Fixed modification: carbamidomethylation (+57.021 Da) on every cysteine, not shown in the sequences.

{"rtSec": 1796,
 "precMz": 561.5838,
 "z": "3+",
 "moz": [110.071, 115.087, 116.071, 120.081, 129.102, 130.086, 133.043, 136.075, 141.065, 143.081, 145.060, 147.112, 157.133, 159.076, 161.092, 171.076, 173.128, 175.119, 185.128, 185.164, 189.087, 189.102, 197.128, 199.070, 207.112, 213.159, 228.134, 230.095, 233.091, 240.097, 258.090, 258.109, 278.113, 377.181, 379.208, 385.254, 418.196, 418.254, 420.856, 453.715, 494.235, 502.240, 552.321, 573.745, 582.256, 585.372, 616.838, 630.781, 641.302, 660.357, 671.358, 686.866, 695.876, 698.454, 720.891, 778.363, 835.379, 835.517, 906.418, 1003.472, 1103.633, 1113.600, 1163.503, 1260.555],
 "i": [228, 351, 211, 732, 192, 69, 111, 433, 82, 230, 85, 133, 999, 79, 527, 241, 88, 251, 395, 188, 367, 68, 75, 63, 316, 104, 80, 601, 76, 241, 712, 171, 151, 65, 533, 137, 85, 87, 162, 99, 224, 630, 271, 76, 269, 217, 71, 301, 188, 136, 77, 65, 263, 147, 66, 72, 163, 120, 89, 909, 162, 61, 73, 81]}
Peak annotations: y1 +R = 175.119, y3 +GF = 379.208, y4 +N[Deamidated] = 494.235, y5 +F = 641.302, y6 +H = 778.363, y7 +G = 835.379, y7(2+) = 418.196, y8 +A = 906.418, y8(2+) = 453.715, y9 +P = 1003.472, y9(2+) = 502.240, y10 +C = 1163.503, y10(2+) = 582.256, y11 +P = 1260.555, y11(2+) = 630.781, b2 +TS = 189.087, y10-17(2+) = 573.745, b2-18 = 171.076, b3-18 = 258.109, a2 = 161.092, int. PC-28 = 230.095, int. PC = 258.090, Imm-H = 110.071, Imm-F = 120.081, Imm-C(cam) = 133.043
Possible peptides: {"TSSFPCPAGHFN[Deamidated]GFR": 0.99}
Molecular formula: C75H103N21O22S | Calculated monoisotopic mass: 1681.7307 Da | Precursor mass error: -0.7 ppm | From protein: Galectin-3-binding protein (LGALS3BP, Q08380) | Location: 556-570 | Protein's organism: Homo sapiens | Observed mass: 1681.730 Da | Residues whose order the peaks leave open: T1-S2, S3-F4, G13-F14

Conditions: Organism of origin: Homo sapiens. Precursors were fragmented using HCD.